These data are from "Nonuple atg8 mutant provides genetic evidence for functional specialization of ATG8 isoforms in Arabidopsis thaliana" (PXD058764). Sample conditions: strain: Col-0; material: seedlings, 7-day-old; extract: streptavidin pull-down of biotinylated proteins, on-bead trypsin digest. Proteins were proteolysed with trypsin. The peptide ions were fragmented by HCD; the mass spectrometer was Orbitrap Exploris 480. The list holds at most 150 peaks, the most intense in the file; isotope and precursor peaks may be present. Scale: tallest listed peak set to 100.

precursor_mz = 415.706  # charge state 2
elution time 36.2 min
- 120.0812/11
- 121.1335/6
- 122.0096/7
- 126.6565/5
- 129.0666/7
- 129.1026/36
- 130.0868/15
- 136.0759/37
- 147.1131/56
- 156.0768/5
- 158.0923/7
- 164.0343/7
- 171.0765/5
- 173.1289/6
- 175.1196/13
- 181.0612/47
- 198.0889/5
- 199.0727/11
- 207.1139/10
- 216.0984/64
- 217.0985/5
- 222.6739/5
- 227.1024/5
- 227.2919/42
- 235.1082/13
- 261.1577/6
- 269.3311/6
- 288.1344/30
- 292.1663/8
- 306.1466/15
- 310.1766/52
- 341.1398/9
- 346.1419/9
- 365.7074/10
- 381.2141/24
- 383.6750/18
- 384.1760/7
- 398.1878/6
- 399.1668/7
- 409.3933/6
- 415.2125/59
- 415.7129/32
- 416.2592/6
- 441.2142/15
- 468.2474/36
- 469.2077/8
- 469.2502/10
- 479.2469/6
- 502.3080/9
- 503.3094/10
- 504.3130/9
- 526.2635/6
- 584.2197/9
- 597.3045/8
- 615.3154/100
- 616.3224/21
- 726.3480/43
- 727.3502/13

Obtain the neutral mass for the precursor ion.
Taking the proton mass 1.00728 off the m/z and then multiplying by 2 gives 829.397 Da.

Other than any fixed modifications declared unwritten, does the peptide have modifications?
No, none to report.

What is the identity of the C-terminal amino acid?
K (lysine).

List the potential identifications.
SQFSAYK
ID confidence: 0.99

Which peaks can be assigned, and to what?
y5 = 615.3154 | b2 = 216.0984 | y1 = 147.1131 | y2 = 310.1766 | y6-NH3 = 726.3480 | imm Y = 136.0759 | y1-H2O = 129.1026 | y4 = 468.2474 | internal-FSA-H2O = 288.1344 | y3 = 381.2141 | y5 M+1 = 616.3224 | internal-FSA = 306.1466 | y1-NH3 = 130.0868 | internal-FS = 235.1082 | y6-NH3 M+1 = 727.3502 | imm F = 120.0812 | b2-NH3 = 199.0727 | internal-FS-CO = 207.1139 | y4 M+1 = 469.2502 | b3-NH3 = 346.1419 | internal-FSAY = 469.2077 | y5-H2O = 597.3045 | y2-H2O = 292.1663 | internal-FS-H2O = 217.0985 | b2-H2O = 198.0889

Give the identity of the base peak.
The signal at m/z 615.3154 is annotated y5: the last 5 residues (FSAYK), charge 1+.